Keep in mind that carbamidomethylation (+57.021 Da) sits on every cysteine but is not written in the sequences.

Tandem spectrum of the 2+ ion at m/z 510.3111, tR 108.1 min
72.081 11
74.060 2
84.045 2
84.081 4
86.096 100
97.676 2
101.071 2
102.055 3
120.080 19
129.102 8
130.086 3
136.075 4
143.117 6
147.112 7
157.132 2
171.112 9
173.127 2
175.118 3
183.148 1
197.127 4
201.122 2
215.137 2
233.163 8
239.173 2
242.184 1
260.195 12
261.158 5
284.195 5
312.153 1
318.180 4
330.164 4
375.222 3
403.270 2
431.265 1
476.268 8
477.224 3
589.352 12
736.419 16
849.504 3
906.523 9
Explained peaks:
147.112 → y1
260.195 → y2
375.222 → y3
476.268 → y4
589.352 → y5
736.419 → y6
849.504 → y7
906.523 → y8
171.112 → b2
284.195 → b3
431.265 → b4
129.102 → y1-18
130.086 → y1-17
242.184 → y2-18
143.117 → a2
403.270 → a4
197.127 → internal-LT-18
215.137 → internal-LT
233.163 → internal-LF-28
261.158 → internal-LF
312.153 → internal-LTD-18
318.180 → internal-GLF
330.164 → internal-LTD
74.060 → immonium T
84.081 → immonium K-17
86.096 → immonium L/I
120.080 → immonium F
Possible identities:
1) LGLFLTDLK (almost certain)
Theoretical neutral mass: 1018.6063 Da; Explained intensity: 87%; Backbone bonds with an ion: 8 of 8; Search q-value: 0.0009; Observed mass: 1018.608 Da

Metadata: Proteolysis was carried out with trypsin. Spectra were acquired by HCD fragmentation; the instrument was Q Exactive Plus.